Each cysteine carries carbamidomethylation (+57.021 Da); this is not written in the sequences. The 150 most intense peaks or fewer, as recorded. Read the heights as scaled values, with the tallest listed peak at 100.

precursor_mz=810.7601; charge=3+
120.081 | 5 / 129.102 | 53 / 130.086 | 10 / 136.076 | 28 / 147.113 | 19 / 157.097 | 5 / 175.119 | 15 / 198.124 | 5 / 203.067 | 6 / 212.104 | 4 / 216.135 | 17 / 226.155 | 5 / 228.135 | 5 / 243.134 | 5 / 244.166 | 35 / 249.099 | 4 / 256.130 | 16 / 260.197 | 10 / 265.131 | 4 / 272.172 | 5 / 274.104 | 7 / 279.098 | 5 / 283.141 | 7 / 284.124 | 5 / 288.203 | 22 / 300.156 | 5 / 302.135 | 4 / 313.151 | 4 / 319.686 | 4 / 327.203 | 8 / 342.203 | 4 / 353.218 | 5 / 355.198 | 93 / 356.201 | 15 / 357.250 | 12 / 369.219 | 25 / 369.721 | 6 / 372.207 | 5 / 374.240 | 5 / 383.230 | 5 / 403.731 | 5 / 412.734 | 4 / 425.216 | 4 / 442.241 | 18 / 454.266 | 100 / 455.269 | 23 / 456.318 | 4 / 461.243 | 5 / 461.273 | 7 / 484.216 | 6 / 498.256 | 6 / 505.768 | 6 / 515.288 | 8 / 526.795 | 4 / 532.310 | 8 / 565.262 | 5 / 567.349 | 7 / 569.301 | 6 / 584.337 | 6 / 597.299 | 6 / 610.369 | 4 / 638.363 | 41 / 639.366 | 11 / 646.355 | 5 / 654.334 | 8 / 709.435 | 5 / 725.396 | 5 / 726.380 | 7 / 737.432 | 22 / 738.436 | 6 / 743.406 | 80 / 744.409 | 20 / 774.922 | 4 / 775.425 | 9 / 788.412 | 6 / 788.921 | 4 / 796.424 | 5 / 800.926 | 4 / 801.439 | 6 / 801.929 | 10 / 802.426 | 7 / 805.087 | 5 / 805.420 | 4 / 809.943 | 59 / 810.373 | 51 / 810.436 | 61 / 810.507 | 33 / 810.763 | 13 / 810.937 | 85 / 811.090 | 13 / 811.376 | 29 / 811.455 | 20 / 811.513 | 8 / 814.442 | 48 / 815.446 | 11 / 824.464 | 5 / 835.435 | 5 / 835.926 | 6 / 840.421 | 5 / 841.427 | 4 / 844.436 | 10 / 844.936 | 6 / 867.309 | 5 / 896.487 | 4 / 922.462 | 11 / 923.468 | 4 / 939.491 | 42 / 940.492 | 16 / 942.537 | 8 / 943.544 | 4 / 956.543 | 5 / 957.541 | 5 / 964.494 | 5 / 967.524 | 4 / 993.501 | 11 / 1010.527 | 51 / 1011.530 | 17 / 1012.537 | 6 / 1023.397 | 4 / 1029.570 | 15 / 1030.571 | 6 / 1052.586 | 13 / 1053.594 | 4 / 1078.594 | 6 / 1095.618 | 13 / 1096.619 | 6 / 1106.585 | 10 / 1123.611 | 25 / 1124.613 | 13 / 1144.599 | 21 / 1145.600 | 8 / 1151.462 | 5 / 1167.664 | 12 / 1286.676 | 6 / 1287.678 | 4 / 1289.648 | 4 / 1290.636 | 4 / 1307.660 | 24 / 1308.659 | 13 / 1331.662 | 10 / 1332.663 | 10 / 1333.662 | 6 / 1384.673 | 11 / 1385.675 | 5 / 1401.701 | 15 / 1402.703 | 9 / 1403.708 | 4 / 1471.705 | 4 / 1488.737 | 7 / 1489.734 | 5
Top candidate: (carb)-RLEPVVSDAIYDSKAPNASNLK
Confidence: 0.99
Calculated mass: 2429.2551 Da | Matched intensity: 54% | Bond coverage: 18 of 21 | Protein: Nuclear factor NF-kappa-B p105 subunit (NFKB1, P19838) | Location: 230-251 | Measured neutral mass: 2429.258 Da | Order not fixed by the main ion series: R1-E3, P4-V5
Ion assignments: {"147.113": "y1", "260.197": "y2", "374.240": "y3", "461.273": "y4", "532.310": "y5", "646.355": "y6", "743.406": "y7", "372.207": "y7^2", "814.442": "y8", "942.537": "y9", "1029.570": "y10", "515.288": "y10^2", "1144.599": "y11", "1307.660": "y12", "654.334": "y12^2", "442.241": "b3", "638.363": "b5", "319.686": "b5^2", "737.432": "b6", "369.219": "b6^2", "824.464": "b7", "412.734": "b7^2", "939.491": "b8", "1010.527": "b9", "505.768": "b9^2", "1123.611": "b10", "1286.676": "b11", "1401.701": "b12", "1488.737": "b13", "844.436": "b15^2", "129.102": "y1-H2O", "130.086": "y1-NH3", "725.396": "y7-H2O", "726.380": "y7-NH3", "796.424": "y8-H2O", "1289.648": "y12-H2O", "1290.636": "y12-NH3", "425.216": "b3-NH3", "403.731": "b7-H2O^2", "922.462": "b8-NH3", "461.243": "b8-H2O^2", "993.501": "b9-NH3", "1106.585": "b10-NH3", "1384.673": "b12-NH3", "1471.705": "b13-NH3", "835.435": "b15-H2O^2", "835.926": "b15-NH3^2", "610.369": "a5", "709.435": "a6", "1095.618": "a10", "805.087": "precursor-NH3^3", "810.763": "precursor^3", "198.124": "internal-SK-H2O", "203.067": "internal-SD", "212.104": "internal-PN", "216.135": "internal-SK", "228.135": "internal-NL", "243.134": "internal-LE", "274.104": "internal-SDA", "279.098": "internal-YD", "283.141": "internal-APN", "284.124": "internal-VSD-H2O", "300.156": "internal-DAI", "302.135": "internal-VSD", "383.230": "internal-PVVS", "484.216": "internal-PNASN", "498.256": "internal-PVVSD", "597.299": "internal-PNASNL", "136.076": "immonium Y", "369.721": "b6^2 M+1", "639.366": "b5 M+1", "738.436": "b6 M+1", "744.409": "y7 M+1", "805.420": "precursor-NH3^3 M+1", "811.090": "precursor^3 M+1", "815.446": "y8 M+1", "844.936": "b15^2 M+1", "923.468": "b8-NH3 M+1", "940.492": "b8 M+1", "943.544": "y9 M+1", "1011.530": "b9 M+1", "1012.537": "b9 M+2", "1030.571": "y10 M+1", "1096.619": "a10 M+1", "1124.613": "b10 M+1", "1145.600": "y11 M+1", "1287.678": "b11 M+1", "1308.659": "y12 M+1", "1385.675": "b12-NH3 M+1", "1402.703": "b12 M+1", "1403.708": "b12 M+2", "1489.734": "b13 M+1"}

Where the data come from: The sample was obtained from Homo sapiens. Conditions of this sample: clinical group: histologically normal; time: adult; material: natural killer cells; extract: basic reversed-phase peptide fractionation; method: basic reversed-phase fractionation, LTQ Orbitrap Elite; fraction: 13. The protein sample was treated with trypsin for digestion. Fragmentation by HCD.